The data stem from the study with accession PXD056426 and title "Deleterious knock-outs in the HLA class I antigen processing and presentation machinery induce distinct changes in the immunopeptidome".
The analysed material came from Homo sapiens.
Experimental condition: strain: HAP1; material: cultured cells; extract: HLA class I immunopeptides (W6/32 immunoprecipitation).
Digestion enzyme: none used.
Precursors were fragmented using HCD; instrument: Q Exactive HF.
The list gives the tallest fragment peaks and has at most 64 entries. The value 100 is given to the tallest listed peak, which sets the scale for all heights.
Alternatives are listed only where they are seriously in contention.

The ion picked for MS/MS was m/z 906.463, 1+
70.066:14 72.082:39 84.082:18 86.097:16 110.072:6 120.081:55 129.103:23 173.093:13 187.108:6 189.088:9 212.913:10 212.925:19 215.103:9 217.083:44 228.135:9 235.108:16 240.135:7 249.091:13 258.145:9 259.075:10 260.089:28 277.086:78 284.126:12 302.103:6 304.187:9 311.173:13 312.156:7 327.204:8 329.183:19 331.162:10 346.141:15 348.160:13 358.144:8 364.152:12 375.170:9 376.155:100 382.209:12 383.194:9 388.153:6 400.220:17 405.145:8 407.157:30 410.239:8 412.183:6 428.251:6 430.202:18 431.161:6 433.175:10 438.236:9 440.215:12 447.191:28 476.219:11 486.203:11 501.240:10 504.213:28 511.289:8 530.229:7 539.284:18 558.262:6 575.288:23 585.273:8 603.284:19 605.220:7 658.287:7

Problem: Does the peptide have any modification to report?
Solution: Yes. Reportable: oxidation on M1.

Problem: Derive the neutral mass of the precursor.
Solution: Neutral mass = 1 × (m/z − 1.00728) = 905.456 Da.

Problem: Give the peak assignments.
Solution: 304.187 (y3 +TAL), 277.086 (b2 +M(+15.99)E), 376.155 (b3 +V), 447.191 (b4 +A), 504.213 (b5 +G), 603.284 (b6 +V), 312.156 (b3-CH4SO), 383.194 (b4-CH4SO), 440.215 (b5-CH4SO), 486.203 (b5-H2O), 539.284 (b6-CH4SO), 585.273 (b6-H2O), 249.091 (a2), 348.160 (a3), 476.219 (a5), 575.288 (a6), 228.135 (int. VAG), 240.135 (int. GVT-H2O), 258.145 (int. GVT), 327.204 (int. VAGV), 329.183 (int. AGVT), 72.082 (imm. V), 86.097 (imm. L/I)

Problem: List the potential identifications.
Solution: M(+15.99)EVAGVTAL (0.99)